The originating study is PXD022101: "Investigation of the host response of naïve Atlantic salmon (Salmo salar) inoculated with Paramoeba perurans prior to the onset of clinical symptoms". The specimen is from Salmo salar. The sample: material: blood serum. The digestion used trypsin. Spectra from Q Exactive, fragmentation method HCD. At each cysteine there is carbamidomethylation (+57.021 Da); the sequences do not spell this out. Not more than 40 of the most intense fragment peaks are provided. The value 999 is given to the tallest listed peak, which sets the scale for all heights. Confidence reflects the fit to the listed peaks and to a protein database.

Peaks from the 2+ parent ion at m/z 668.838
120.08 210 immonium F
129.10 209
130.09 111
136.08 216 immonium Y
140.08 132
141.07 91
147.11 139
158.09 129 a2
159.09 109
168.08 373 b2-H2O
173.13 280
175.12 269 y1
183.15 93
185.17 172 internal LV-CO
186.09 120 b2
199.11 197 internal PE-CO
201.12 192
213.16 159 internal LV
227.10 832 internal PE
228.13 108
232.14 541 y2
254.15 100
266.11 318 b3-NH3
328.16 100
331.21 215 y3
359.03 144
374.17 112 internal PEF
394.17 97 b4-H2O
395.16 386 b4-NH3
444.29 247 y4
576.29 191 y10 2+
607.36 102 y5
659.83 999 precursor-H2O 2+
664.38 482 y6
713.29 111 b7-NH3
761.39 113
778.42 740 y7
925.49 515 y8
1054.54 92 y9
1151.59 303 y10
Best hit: QGPEFNGYLVGR
Probability: 99%
Modifications: none; Chemical formula: C60H89N17O18; Explained intensity: 81%; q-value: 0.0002